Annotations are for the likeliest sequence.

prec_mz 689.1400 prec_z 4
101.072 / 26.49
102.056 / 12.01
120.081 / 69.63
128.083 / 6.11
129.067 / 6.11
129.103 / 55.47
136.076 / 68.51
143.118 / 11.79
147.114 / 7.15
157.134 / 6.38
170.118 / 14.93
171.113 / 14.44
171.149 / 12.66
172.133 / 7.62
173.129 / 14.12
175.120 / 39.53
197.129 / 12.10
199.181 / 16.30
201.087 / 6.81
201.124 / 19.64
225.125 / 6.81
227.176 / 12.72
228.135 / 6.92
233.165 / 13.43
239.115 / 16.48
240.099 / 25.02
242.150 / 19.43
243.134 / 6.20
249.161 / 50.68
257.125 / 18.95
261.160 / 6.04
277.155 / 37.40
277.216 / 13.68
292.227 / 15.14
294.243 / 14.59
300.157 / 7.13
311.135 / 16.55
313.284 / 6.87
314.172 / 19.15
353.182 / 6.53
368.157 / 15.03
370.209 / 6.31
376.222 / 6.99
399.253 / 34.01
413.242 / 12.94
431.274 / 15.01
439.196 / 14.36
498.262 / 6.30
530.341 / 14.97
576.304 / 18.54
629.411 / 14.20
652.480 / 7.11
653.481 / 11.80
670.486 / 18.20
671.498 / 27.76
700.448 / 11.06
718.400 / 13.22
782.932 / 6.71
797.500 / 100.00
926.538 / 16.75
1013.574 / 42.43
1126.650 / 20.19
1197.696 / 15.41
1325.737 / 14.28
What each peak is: 175.120 y1, 431.274 y3, 530.341 y4, 629.411 y5, 700.448 y6, 797.500 y7, 399.253 y7(2+), 926.538 y8, 1013.574 y9, 1126.650 y10, 1197.696 y11, 277.155 b2, 376.222 b3, 576.304 b5, 718.400 y13-H2O(2+), 782.932 y14-NH3(2+), 249.161 a2, 143.118 internal VA-CO, 171.113 internal VA, 173.129 internal LS-CO, 199.181 internal LI-CO, 201.087 internal AE, 201.124 internal LS, 225.125 internal EL-H2O, 227.176 internal LI, 228.135 internal VQ, 242.150 internal IQ, 243.134 internal EL, 257.125 internal QQ, 300.157 internal VAE, 314.172 internal AEL, 370.209 internal IQQ, 413.242 internal VAEL, 101.072 Q immonium, 102.056 E immonium, 136.076 Y immonium
Best hit: IYVAELIQQLQQQALSEPAVVQKR picked at isotope +1 (0.90)
Elemental formula: C123H206N34O37 | Calculated monoisotopic mass: 2751.5283 Da | Intensity explained: 63% | Backbone bonds with an ion: 13 of 23 | Protein: Large ribosomal subunit protein bL28m (MRPL28, Q13084) | Position in protein: 229-252 | Observed mass: 2752.531 Da (M+1 peak) | Order not fixed by the main ion series: I1-Y2, A4-E5, L6-Q13, Q22-K23

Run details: Sample organism: Homo sapiens. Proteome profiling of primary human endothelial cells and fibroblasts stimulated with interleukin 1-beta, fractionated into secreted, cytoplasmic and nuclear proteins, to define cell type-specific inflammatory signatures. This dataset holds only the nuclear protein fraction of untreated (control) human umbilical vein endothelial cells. Sample conditions: strain: primary human umbilical vein endothelial cells (HUVEC); material: cells; extract: nuclear protein fraction; treatment: untreated control; method: Q Exactive, data-dependent label-free. Digested with trypsin. Peptide fragmentation: HCD.